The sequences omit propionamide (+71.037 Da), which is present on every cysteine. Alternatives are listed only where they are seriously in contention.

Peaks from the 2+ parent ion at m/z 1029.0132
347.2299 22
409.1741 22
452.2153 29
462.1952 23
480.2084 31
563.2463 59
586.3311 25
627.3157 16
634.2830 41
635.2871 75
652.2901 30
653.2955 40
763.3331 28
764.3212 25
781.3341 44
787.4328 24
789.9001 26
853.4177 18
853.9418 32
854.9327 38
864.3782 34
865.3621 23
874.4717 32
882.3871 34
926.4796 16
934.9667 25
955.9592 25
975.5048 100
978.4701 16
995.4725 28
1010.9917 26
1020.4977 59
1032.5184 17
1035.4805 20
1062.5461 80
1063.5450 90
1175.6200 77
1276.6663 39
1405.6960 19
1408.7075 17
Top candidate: STYGATAETLSTSTTTHVTK, probability 0.99
Modifications: none
Intensity explained: 71%
Backbone bonds with an ion: 13 of 19
Species: Homo sapiens
Measured neutral mass: 2056.012 Da
Peptide ends: one end was not made by the enzyme
Marked peaks:
347.2299 y3+
409.1741 b4+
452.2153 a5+
462.1952 b5-H2O+
480.2084 b5+
563.2463 b6-H2O+
634.2830 b7-H2O+
652.2901 b7+
763.3331 b8-H2O+
781.3341 b8+
787.4328 y7+
853.4177 y17++
864.3782 b9-H2O+
874.4717 y8+
882.3871 b9+
934.9667 y18++
955.9592 b19++
975.5048 y9+
995.4725 b10+
1020.4977 parent-NH3++
1062.5461 y10+
1063.5450 y10+ iso1
1175.6200 y11+
1276.6663 y12+
1405.6960 y13+

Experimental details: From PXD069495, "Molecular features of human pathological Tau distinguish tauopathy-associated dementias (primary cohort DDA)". This one is from Homo sapiens. Conditions of this sample: material: cerebral cortex; clinical group: Alzheimer disease; extract: sarkosyl-insoluble fraction. Digestion of the proteins employed trypsin. The spectra were recorded on timsTOF Pro.